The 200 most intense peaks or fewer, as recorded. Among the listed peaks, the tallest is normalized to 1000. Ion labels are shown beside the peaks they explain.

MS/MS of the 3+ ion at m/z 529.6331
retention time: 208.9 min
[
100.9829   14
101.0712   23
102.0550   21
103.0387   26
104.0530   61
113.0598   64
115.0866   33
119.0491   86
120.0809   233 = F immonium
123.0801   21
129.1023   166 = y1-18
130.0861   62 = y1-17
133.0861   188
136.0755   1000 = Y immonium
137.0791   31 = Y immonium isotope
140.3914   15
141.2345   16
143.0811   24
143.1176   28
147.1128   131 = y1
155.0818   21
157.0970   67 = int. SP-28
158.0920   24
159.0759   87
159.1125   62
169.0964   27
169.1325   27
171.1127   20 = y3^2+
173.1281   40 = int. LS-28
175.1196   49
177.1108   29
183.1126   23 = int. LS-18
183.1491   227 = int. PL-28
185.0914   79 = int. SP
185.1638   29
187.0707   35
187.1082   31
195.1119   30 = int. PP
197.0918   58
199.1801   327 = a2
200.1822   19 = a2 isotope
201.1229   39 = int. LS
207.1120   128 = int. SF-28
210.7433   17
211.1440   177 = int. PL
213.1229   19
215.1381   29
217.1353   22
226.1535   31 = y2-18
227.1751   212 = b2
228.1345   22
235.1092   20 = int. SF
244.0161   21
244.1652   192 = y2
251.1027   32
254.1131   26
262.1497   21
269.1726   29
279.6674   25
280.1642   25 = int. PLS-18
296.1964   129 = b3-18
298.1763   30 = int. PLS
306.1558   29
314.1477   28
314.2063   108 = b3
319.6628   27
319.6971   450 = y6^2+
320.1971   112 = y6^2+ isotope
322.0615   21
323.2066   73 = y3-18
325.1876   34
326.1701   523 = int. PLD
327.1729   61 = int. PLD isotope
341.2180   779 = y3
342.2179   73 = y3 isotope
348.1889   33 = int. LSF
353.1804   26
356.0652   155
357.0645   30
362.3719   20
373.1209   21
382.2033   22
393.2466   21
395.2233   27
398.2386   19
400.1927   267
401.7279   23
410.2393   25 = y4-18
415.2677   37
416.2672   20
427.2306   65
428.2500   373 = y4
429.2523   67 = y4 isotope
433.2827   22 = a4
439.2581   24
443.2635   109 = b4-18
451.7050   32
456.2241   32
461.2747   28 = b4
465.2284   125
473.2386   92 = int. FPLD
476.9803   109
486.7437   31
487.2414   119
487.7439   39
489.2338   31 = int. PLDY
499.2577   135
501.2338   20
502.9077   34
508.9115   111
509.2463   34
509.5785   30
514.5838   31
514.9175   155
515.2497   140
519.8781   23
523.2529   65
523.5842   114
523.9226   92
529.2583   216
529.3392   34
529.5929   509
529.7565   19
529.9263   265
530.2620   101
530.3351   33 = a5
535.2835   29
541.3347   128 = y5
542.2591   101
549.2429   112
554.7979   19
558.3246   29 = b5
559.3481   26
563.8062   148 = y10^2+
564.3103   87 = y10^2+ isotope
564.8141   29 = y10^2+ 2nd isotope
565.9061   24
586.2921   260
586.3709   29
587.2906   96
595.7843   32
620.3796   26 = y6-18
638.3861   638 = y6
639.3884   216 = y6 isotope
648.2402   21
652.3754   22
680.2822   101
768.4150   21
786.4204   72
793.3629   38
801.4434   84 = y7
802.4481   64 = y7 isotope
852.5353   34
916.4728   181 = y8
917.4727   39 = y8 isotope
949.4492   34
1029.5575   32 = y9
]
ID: ILSFPLDYPLSPPK
Confidence: 99%
Mods: none
Chemical formula: C78H119N15O20
Calculated mass: 1585.8756 Da
Explained intensity: 58%
Bond coverage: 12 of 13
Protein's organism: Homo sapiens
Order not shown by the fragments: none

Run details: The sample under study is from Homo sapiens. Sample conditions: material: colorectal tissue, microdissected cells (FFPE); clinical group: normal mucosa. Fragmentation: HCD.